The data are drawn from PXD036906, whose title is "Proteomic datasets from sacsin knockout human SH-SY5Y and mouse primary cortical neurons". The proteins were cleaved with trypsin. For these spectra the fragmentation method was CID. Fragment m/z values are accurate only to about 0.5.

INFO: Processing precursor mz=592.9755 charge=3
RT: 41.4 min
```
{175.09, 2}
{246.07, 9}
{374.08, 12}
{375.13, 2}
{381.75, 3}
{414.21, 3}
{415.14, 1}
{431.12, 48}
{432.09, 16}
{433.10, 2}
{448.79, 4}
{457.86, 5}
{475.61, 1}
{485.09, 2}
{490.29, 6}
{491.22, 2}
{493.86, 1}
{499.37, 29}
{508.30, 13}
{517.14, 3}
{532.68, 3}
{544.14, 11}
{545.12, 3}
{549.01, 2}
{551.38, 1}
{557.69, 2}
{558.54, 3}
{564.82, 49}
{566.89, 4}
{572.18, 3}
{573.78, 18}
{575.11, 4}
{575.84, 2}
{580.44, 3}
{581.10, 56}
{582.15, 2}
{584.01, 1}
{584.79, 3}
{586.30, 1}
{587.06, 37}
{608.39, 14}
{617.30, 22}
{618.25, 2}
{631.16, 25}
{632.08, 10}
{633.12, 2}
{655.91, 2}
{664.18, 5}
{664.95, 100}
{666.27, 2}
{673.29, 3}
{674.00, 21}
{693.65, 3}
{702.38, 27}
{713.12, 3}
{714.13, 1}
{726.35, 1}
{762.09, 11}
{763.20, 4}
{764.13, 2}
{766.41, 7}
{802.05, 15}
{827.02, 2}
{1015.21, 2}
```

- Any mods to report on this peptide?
  Yes, the peptide carries a TMT 6/10/11-plex tag on the N-terminus.

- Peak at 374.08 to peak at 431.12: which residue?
  The gap is 57.04, which matches glycine (G), residue mass 57.02.

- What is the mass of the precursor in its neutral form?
  Computed: 1775.905 Da. Method: (m/z − 1.00728) × 3.

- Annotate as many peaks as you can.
  246.07 = y2, 374.08 = y3, 375.13 = y3 13C, 381.75 = y7^2+, 431.12 = y4, 448.79 = b7-18^2+, 457.86 = b7^2+, 499.37 = b8-18^2+, 508.30 = b8^2+, 517.14 = b3, 532.68 = y10^2+, 544.14 = y5, 545.12 = y5 13C, 564.82 = b9-18^2+, 573.78 = b9^2+, 587.06 = precursor-18^3+, 608.39 = b10-18^2+, 617.30 = b10^2+, 631.16 = y6 or y12^2+, 664.95 = b11-18^2+, 674.00 = b11^2+, 702.38 = b12^2+, 766.41 = b13^2+, 802.05 = b14^2+

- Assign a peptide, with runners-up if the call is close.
  (+229.16)-GETPVNSTMSIGQAR
Confidence: 0.99
Other possibilities: none found

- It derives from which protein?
  Guanine nucleotide-binding protein G(I)/G(S)/G(O) subunit gamma-3 (Gng3, P63216), residues 3 to 17.

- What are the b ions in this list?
  b3, b7, b8, b9, b10, b11, b12, b13 and b14.

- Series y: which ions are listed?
  y2, y3, y4, y5, y7 and y10.